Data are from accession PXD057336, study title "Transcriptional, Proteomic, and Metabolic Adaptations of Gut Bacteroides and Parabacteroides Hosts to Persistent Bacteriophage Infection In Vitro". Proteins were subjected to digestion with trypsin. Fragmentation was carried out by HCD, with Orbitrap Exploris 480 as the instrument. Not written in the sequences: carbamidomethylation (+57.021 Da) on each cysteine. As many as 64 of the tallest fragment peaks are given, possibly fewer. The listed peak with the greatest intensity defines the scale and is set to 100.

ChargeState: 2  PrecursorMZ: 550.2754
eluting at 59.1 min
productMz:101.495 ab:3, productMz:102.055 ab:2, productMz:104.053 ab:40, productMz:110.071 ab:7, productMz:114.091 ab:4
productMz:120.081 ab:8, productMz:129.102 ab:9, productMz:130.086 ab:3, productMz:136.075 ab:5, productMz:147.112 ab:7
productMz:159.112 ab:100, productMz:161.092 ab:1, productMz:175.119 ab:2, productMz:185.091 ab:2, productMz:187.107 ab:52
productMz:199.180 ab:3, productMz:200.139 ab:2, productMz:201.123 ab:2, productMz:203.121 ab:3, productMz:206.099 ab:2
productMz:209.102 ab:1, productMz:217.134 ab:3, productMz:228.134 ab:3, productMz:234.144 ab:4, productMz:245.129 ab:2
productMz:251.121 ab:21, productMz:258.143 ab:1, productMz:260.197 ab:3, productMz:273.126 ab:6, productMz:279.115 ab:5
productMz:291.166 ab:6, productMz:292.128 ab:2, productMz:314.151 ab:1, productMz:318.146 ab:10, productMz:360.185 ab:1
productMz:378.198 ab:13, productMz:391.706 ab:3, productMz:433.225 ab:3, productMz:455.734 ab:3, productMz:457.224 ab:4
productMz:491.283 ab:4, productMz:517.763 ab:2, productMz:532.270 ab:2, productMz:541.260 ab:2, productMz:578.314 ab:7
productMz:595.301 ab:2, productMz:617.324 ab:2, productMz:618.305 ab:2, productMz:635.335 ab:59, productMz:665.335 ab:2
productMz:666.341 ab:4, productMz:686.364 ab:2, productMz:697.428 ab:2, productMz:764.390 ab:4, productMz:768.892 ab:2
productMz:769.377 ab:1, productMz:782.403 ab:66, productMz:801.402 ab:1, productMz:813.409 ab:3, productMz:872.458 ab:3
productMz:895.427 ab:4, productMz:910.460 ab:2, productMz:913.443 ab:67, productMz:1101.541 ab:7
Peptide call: SVMFGSLSGSK, 0.99
Mods: none; Chemical formula: C47H78N12O16S; Precursor error: -1.5 ppm; Share of listed intensity explained: 84%; Cleavages seen: 9 of 10; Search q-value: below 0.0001; Observed mass: 1098.536 Da; Stretches of unproven order: S1-V2
Ions assigned:
147.112 y1
234.144 y2
291.166 y3
378.198 y4
491.283 y5
578.314 y6
635.335 y7
782.403 y8
391.706 y8++
913.443 y9
457.224 y9++
187.107 b2
318.146 b3
129.102 y1-H2O
130.086 y1-NH3
360.185 y4-H2O
617.324 y7-H2O
618.305 y7-NH3
764.390 y8-H2O
895.427 y9-H2O
159.112 a2
201.123 SL internal
251.121 MF-CO internal
258.143 GSL internal
279.115 MF internal
292.128 FGS internal
104.053 imm M
120.081 imm F